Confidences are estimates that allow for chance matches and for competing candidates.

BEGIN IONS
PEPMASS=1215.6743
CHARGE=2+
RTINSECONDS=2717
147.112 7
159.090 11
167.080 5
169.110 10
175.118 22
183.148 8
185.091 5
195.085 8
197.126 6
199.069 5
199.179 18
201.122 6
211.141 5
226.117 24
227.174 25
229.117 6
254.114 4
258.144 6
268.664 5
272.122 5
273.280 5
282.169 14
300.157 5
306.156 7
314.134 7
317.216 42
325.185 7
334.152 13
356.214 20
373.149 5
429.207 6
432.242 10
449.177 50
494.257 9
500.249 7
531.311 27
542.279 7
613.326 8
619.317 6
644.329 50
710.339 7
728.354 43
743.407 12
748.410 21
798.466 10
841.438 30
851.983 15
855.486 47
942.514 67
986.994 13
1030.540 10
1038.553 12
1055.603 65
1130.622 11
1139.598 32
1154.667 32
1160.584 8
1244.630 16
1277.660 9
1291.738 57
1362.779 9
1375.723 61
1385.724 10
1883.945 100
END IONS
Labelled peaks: y1 (147.112) | immonium W (159.090) | a2 (199.179) | internal IS (201.122) | b2 (227.174) | internal DI (229.117) | internal ISG (258.144) | internal VDG (272.122) | y3 (317.216) | internal GPGI (325.185) | b3 (356.214) | internal WAD (373.149) | internal LEW (429.207) | y4 (432.242) | internal LEWA (500.249) | y5 (531.311) | b5 (613.326) | b6-18 (710.339) | b6 (728.354) | y8 (798.466) | b7 (841.438) | y17^2 (851.983) | y9 (855.486) | y10 (942.514) | y11 (1055.603) | b10 (1139.598) | y12 (1154.667) | y13 (1291.738) | b12 (1375.723)
Proposed peptide: ILEWADIINAHVISGPGIVDGLK, 99%
PTMs: none
Chemical formula: C112H180N28O32
Theoretical neutral mass: 2429.3318 Da
Intensity explained: 57%
Backbone bonds with an ion: 15 of 22
Residues the ladder does not order: W4-A5, I8-A10, P16-I18, G21-L22

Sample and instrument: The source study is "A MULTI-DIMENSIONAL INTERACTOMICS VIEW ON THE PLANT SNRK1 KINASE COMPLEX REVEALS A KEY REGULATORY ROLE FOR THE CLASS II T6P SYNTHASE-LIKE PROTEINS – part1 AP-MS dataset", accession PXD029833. Taxon: Arabidopsis thaliana. The proteins were cleaved with trypsin.